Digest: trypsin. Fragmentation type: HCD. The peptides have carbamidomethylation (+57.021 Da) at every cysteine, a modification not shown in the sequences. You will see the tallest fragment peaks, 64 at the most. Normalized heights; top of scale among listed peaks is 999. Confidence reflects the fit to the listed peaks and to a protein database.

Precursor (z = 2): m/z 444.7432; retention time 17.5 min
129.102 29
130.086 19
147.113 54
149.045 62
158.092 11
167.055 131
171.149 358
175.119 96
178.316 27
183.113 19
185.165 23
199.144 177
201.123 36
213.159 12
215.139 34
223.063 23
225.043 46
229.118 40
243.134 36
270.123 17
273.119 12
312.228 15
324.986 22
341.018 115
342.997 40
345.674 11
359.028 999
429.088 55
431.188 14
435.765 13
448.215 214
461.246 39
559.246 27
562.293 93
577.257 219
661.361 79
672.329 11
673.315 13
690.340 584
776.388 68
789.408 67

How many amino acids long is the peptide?
It contains 8 residues.

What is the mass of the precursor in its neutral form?
Using (m/z − 1.00728) × 2, the mass is 887.472 Da.

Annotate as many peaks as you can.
[(175.119, "y1 +R"), (448.215, "y4 +GTD"), (577.257, "y5 +E"), (690.340, "y6 +L"), (345.674, "y6++"), (789.408, "y7 +V"), (199.144, "b2 +VV"), (312.228, "b3 +L"), (158.092, "y1-NH3"), (273.119, "y2-NH3"), (431.188, "y4-NH3"), (559.246, "y5-H2O"), (672.329, "y6-H2O"), (673.315, "y6-NH3"), (171.149, "a2"), (185.165, "VL-CO internal"), (213.159, "VL internal"), (215.139, "LE-CO internal"), (243.134, "LE internal")]

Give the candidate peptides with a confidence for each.
VVLEGTDR [very strong]
Probably co-isolated: LDVTSQAR, charge 2, m/z 445.24; its peaks: b2 229.118, y4 461.246, y5 562.293, y6 661.361, y7 776.388